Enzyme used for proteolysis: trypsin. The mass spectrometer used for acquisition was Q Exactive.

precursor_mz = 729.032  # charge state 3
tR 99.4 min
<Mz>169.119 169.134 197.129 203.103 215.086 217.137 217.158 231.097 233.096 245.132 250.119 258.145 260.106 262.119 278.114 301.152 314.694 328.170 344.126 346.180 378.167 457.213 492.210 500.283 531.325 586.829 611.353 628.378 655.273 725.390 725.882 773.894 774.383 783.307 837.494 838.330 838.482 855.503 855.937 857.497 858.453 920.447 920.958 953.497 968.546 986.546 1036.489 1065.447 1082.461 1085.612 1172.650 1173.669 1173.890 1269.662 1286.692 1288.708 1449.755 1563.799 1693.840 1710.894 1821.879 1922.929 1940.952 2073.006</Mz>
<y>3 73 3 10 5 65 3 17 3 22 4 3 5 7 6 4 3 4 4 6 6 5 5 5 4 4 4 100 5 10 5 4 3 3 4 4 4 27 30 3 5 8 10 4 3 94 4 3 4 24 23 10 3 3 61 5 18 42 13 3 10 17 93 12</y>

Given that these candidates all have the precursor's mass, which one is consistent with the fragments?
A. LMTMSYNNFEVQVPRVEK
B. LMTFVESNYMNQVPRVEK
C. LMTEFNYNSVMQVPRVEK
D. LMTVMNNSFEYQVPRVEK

C. In terms of matched b and y ions, the counts are 9 for A, 9 for B, 18 for C and 9 for D.

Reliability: secure, 99%
Assigned peaks: internal VP-CO at 169.134, internal VP at 197.129, internal TE-CO at 203.103, internal MT-H2O at 215.086, a2 at 217.137, internal TE at 231.097, internal MT at 233.096, b2 at 245.132, internal NY-CO at 250.119, y2-H2O at 258.145, internal MQ at 260.106, internal FN at 262.119, internal NY at 278.114, internal NSV at 301.152, y5²⁺ at 314.694, b3-H2O at 328.170, b3 at 346.180, internal TEF at 378.167, b4-H2O at 457.213, internal TEFN at 492.210, y4 at 531.325, y10²⁺ at 586.829, y5-NH3 at 611.353, y5 at 628.378, y12²⁺ at 725.390, y13-NH3²⁺ at 773.894, y7-H2O at 837.494, y7-NH3 at 838.482, y7 at 855.503, y14²⁺ at 855.937, y15²⁺ at 920.447, y8-H2O at 968.546, y8 at 986.546, y17²⁺ at 1036.489, b9-H2O at 1082.461, y9 at 1085.612, y10 at 1172.650, y11-NH3 at 1269.662, y11 at 1286.692, y12 at 1449.755, y13 at 1563.799, y14-NH3 at 1693.840, y15-H2O at 1821.879, y16-H2O at 1922.929, y16 at 1940.952